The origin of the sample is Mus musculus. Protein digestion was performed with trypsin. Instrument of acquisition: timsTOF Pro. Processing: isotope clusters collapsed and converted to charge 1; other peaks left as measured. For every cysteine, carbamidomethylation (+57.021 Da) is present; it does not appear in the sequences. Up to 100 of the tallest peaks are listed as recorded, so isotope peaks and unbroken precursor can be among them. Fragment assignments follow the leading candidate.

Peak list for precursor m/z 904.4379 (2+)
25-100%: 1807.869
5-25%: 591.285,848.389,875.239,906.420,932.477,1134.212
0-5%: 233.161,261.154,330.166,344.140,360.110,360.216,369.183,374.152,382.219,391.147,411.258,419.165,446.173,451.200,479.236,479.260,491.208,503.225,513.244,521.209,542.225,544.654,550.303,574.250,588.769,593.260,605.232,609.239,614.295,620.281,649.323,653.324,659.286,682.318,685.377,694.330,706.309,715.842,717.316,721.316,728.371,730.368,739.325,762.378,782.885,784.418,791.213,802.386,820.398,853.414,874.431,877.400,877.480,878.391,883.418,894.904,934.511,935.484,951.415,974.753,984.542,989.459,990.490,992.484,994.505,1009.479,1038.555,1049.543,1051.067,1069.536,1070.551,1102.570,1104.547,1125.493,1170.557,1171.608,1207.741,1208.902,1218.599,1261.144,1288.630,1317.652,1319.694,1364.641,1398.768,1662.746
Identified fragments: 261.154 -> y2, 360.216 -> y3, 491.208 -> b4, 503.225 -> y4-NH3, 574.250 -> y5-NH3, 591.285 -> y5, 706.309 -> y6, 721.316 -> b6-H2O, 739.325 -> b6, 932.477 -> y8, 989.459 -> b8, 1069.536 -> y9, 1288.630 -> b11, 1317.652 -> y11
Top candidate: IDFDFTHLLDACVNK [90%]
Modified residues: only the fixed ones | Formula: C81H122N20O25S | Matched intensity: 15% | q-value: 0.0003 | Precursor neutral mass: 1806.861 Da | Stretches of unproven order: I1-D4, F5-T6, N14-K15